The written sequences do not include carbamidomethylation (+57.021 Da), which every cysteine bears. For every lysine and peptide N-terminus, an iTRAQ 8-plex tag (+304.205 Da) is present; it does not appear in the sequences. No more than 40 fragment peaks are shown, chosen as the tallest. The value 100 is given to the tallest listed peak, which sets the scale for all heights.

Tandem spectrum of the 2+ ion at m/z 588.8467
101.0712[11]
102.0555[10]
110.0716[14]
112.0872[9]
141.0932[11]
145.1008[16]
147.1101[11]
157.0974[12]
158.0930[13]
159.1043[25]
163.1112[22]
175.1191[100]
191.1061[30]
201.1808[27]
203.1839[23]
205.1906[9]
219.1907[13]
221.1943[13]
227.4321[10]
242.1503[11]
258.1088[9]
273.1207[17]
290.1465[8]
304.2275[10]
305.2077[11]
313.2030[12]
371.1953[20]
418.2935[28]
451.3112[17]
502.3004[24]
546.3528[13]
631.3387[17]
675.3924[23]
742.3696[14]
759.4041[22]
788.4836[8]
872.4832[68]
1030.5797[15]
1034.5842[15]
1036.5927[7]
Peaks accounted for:
* 101.0712 = immonium Q
* 102.0555 = immonium E
* 112.0872 = immonium R-NH3
* 158.0930 = y1-NH3
* 175.1191 = y1
* 258.1088 = QE internal
* 273.1207 = y2-NH3
* 290.1465 = y2
* 371.1953 = y6-H2O²⁺
* 418.2935 = b1
* 502.3004 = y4
* 546.3528 = b2
* 631.3387 = y5
* 675.3924 = b3
* 742.3696 = y6-NH3
* 759.4041 = y6
* 788.4836 = b4
Candidates:
1) LQELVDR (0.99)
Modified residues: only the fixed ones | Elemental formula: C44[13C]7H89N14[15N]O16 | Calculated monoisotopic mass: 1175.6817 Da | Explained intensity: 46% | Backbone bonds with an ion: 6 of 6 | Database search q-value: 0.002 | Neutral mass: 1175.679 Da

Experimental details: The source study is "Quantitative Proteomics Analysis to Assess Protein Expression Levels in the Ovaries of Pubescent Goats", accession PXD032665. Organism(s): Capra hircus. Sample conditions: strain: Anhui white goat; material: ovary; itraq mix: prepubertal and pubertal ovaries. enzyme=trypsin. The experiment used Q Exactive HF as its mass spectrometer.